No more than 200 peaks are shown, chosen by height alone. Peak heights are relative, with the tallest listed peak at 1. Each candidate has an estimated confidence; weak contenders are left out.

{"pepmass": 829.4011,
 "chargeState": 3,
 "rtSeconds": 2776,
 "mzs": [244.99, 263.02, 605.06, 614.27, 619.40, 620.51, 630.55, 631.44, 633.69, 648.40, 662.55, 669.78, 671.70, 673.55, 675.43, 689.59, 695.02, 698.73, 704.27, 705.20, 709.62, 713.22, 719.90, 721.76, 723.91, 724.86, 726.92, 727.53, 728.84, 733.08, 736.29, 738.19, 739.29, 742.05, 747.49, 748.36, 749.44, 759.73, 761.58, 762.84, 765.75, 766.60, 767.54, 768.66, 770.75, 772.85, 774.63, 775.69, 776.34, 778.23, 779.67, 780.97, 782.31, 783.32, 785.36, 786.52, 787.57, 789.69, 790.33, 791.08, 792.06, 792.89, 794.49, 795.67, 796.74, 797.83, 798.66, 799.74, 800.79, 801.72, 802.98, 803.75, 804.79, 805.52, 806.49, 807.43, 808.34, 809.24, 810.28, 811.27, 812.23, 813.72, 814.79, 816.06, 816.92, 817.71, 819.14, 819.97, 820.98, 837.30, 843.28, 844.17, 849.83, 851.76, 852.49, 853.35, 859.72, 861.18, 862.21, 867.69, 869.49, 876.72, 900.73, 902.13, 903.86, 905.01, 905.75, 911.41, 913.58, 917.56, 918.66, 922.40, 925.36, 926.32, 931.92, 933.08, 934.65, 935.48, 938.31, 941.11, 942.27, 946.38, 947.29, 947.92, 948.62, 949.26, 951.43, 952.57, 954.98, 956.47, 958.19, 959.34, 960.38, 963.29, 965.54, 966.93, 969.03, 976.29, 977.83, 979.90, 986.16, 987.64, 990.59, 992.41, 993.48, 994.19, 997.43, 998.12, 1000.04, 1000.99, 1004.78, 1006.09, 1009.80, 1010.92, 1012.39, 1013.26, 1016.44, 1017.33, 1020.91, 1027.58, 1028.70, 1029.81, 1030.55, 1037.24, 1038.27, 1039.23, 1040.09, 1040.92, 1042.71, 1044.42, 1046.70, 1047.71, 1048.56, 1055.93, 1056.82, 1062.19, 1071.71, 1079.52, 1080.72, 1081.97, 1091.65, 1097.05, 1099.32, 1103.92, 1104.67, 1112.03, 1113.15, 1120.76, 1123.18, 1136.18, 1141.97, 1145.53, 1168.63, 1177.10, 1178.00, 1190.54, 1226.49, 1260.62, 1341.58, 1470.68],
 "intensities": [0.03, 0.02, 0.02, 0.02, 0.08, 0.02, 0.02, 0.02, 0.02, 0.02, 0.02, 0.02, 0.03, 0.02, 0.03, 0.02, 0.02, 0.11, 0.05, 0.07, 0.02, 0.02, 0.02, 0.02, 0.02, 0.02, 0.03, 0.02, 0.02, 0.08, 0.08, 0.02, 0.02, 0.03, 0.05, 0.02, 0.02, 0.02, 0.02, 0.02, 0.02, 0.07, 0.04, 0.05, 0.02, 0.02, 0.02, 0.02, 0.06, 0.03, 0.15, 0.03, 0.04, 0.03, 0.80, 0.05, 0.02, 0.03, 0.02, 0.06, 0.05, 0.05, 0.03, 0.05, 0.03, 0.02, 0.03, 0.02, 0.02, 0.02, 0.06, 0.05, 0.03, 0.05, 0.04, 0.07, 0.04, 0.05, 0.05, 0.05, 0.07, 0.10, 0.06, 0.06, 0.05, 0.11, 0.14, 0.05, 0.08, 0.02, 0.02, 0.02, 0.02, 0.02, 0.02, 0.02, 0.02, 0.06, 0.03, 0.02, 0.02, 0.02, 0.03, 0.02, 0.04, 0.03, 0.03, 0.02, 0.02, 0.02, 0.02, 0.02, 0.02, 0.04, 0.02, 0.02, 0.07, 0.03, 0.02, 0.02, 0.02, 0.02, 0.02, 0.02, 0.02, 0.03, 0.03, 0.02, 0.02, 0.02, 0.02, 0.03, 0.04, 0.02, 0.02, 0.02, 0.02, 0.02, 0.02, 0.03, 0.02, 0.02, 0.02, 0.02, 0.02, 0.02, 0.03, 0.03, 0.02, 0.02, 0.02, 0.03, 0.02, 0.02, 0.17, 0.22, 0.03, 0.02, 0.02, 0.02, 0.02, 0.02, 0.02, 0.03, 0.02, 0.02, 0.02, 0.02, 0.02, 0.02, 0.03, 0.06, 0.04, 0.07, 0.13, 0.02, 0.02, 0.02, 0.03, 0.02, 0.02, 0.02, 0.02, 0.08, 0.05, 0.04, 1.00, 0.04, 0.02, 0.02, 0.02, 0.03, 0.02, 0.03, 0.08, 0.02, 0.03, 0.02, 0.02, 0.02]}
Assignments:
  263.02 y2 +ED
  619.40 y5 +RSL
  951.43 y8 +NAF
  1226.49 y10 +M(ox)Q
  790.33 b7
  1145.53 b10 +LLE
  1012.39 b17^2+
  785.36 b20^3+ +SLE
  698.73 b18-H2O^3+ or b18-NH3^3+
  736.29 y12^2+ or b19-H2O^3+
  1103.92 b19-H2O^2+ or b19-NH3^2+
  620.51 y5 isotope
  952.57 y8 isotope
Sequences that fit: {"IKADYAQLLEDM(ox)QNAFRSLED": "confident"}
Modified residues: oxidation on M12
Formula: C107H168N28O38S
Backbone bonds with an ion: 8 of 20
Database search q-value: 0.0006
From protein: V-type proton ATPase catalytic subunit A (Atp6v1a, P50516)
Location: 597-617
Measured neutral mass: 2485.181 Da

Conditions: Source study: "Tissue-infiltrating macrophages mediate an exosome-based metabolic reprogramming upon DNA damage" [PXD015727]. The sample was taken from Mus musculus. The sample: run type: fraction series; material: bone marrow-derived macrophage conditioned medium; medium: serum-free medium; time: 24 hours culture; extract: SDS-PAGE gel slices, in-gel trypsin digest. Proteolysis: trypsin. Data were collected on LTQ Orbitrap. The fragment scans are low resolution (about ±0.5 m/z).